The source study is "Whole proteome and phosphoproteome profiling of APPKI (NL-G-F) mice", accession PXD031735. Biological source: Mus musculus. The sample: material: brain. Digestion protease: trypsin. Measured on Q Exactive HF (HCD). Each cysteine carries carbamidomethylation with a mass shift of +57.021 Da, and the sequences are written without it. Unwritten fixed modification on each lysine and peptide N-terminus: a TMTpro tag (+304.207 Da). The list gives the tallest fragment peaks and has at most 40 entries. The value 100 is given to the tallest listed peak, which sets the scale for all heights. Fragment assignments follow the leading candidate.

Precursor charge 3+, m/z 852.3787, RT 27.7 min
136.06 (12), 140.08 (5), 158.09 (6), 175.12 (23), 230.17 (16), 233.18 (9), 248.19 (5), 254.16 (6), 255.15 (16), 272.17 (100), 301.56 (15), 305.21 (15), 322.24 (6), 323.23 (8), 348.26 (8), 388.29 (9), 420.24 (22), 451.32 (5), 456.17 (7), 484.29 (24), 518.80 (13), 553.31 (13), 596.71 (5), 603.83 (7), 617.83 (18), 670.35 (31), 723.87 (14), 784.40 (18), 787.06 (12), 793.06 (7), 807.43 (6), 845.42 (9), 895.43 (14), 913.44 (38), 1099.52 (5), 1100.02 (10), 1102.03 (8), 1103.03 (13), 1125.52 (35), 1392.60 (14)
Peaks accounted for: 175.12 -> y1 | 272.17 -> y2 | 670.35 -> y6 | 784.40 -> y7 | 913.44 -> y8 | 1125.52 -> y10 | 420.24 -> b1 | 484.29 -> b3^2 | 158.09 -> y1-17 | 254.16 -> y2-18 | 255.15 -> y2-17 | 895.43 -> y8-18 | 518.80 -> b4-98^2 | 456.17 -> int. PDEN | 305.21 -> tag ion
Shortlist:
#1 DKDS[+79.9663]S[+79.9663]EPDENPATEPR	99%
Modifications: phosphorylation on S4 and phosphorylation on S5; Monoisotopic mass: 2554.1123 Da; Mass error: +0.8 ppm; Share of listed intensity explained: 61%; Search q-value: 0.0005; Taxon: Mus musculus; Precursor neutral mass: 2554.114 Da; Order taken from the database: K2-D3, S4-E6, P7-D8, P11-E14